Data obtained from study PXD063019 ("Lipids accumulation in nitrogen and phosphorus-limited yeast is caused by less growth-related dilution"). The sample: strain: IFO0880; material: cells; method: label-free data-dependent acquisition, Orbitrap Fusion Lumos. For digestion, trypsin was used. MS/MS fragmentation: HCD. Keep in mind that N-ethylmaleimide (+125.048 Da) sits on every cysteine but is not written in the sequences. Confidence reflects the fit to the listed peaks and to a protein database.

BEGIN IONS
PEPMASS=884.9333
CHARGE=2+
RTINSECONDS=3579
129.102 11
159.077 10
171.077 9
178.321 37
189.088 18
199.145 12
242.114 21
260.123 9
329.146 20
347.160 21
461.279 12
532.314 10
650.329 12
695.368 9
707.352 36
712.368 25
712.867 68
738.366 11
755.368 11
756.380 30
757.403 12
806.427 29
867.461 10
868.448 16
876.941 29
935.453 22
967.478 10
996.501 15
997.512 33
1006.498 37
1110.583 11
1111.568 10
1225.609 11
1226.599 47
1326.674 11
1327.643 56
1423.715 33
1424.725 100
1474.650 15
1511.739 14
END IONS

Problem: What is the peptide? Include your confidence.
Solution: TSASPTDIETAYASLNK
Match probability: 99%

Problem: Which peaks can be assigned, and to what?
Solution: y4 461.279, y5 532.314, y6 695.368, y8 867.461, y9 996.501, y14^2+ 755.368, b2 189.088, b3 260.123, b4 347.160, y1-18 129.102, b2-18 171.077, b3-18 242.114, b4-18 329.146

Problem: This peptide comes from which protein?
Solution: Ribonuclease H (FGENESH: predicted gene_1.174, A0A0K3C651, Rhodotorula toruloides), residues 573 to 589.

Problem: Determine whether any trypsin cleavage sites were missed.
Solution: Count: 0.

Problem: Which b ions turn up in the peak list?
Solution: b2, b3 and b4.